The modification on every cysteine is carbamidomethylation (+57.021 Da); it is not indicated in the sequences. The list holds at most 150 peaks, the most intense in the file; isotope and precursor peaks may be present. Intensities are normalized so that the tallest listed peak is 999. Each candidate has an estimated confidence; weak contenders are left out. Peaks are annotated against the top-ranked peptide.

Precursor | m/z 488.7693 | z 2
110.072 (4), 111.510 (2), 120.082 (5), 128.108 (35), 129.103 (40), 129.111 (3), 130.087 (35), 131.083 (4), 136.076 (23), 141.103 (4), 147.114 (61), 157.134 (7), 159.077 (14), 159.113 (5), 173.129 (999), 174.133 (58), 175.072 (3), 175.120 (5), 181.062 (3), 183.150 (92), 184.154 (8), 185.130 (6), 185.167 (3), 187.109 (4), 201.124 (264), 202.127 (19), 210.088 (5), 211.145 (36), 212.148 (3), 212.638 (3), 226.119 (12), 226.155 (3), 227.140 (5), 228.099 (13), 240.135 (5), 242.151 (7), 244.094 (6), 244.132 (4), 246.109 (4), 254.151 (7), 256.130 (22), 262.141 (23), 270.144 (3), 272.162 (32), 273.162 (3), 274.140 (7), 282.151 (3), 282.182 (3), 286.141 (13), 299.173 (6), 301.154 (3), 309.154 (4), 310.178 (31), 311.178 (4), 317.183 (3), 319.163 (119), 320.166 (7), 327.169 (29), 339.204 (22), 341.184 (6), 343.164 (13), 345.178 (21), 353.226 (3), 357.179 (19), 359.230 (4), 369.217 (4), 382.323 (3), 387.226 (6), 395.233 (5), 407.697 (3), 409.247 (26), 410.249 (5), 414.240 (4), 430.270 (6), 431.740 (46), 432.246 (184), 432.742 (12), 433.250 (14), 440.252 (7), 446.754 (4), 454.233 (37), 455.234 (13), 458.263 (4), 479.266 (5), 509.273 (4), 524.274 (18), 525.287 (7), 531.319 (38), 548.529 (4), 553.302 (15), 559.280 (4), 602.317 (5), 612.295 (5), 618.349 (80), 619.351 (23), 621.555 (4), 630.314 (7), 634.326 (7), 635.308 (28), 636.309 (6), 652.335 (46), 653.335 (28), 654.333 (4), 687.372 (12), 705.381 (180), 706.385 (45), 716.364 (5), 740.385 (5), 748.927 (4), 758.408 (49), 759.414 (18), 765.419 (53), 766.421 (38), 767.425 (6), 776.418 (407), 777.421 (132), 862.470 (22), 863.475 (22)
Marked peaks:
| m/z | ion |
|---|---|
| 147.114 | y1+ |
| 262.141 | y2+ |
| 319.163 | y3+ |
| 432.246 | y4+ |
| 531.319 | y5+ |
| 618.349 | y6+ |
| 705.381 | y7+ |
| 776.418 | y8+ |
| 201.124 | b2+ |
| 272.162 | b3+ |
| 129.103 | y1-H2O+ |
| 130.087 | y1-NH3+ |
| 244.132 | y2-H2O+ |
| 301.154 | y3-H2O+ |
| 414.240 | y4-H2O+ |
| 687.372 | y7-H2O+ |
| 758.408 | y8-H2O+ |
| 254.151 | b3-H2O+ |
| 341.184 | b4-H2O+ |
| 173.129 | a2+ |
| 131.083 | internal AS-CO |
| 157.134 | internal LA-CO |
| 159.077 | internal AS |
| 159.113 | internal SV-CO |
| 175.072 | internal SS |
| 185.130 | internal LA |
| 187.109 | internal SV |
| 228.099 | internal ASS-H2O |
| 246.109 | internal ASS |
| 256.130 | internal SSV-H2O |
| 274.140 | internal SSV |
| 286.141 | internal LGD |
| 345.178 | internal ASSV |
| 387.226 | internal SSVL |
| 174.133 | a2+ isotope |
| 202.127 | b2+ isotope |
| 273.162 | b3+ isotope |
| 320.166 | y3+ isotope |
| 433.250 | y4+ isotope |
| 619.351 | y6+ isotope |
| 706.385 | y7+ isotope |
| 759.414 | y8-H2O+ isotope |
| 777.421 | y8+ isotope |
Peptide: SLASSVLGDK
Conf.: near certain, 99%
Modified residues: none; Theoretical neutral mass: 975.5237 Da; Bonds covered: 8 of 9; Protein: B-cell differentiation antigen CD72 (CD72, P21854); Residues: 53-62; Protein's organism: Homo sapiens; Residues the ladder does not order: S1-L2

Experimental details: Biological source: Homo sapiens. How were the ions fragmented? By HCD.